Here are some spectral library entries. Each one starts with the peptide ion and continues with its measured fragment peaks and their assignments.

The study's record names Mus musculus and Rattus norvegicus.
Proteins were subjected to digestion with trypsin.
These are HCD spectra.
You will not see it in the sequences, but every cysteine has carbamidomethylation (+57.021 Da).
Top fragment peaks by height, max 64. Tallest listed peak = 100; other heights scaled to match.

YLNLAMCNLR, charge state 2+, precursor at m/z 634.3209
101.072/5
102.056/4
104.054/3 = immonium M
110.072/7
119.050/2
120.082/5
129.103/10
130.066/3
130.086/5
136.076/100 = immonium Y
141.103/3
142.123/3
143.118/7
147.113/10
159.092/5
169.134/3
171.114/6
175.120/16 = y1
183.114/5
187.145/63
197.129/3
200.140/19 = int. LN-CO
201.124/6
210.027/3
211.109/4
215.140/13
228.135/20 = int. LN
229.119/3
246.183/3
249.161/76 = a2
277.156/31 = b2
288.204/3 = y2
299.172/5 = int. NLA
300.156/3
302.789/11
341.220/3 = int. LNL
343.200/3
360.226/4
367.235/3
391.199/29 = b3
402.249/4 = y3
489.268/7
513.740/4
528.228/2
545.253/3 = y4-NH3
552.224/4
562.278/14 = y4
593.287/3
602.354/5
681.345/3
687.291/3
693.320/46 = y5
764.357/79 = y6
774.351/3
877.442/28 = y7
887.427/4
905.452/4
974.459/11 = y8-NH3
991.252/4
991.485/64 = y8
1002.476/3
1104.569/5 = y9
1115.544/3
1121.518/3
P(correct): 0.99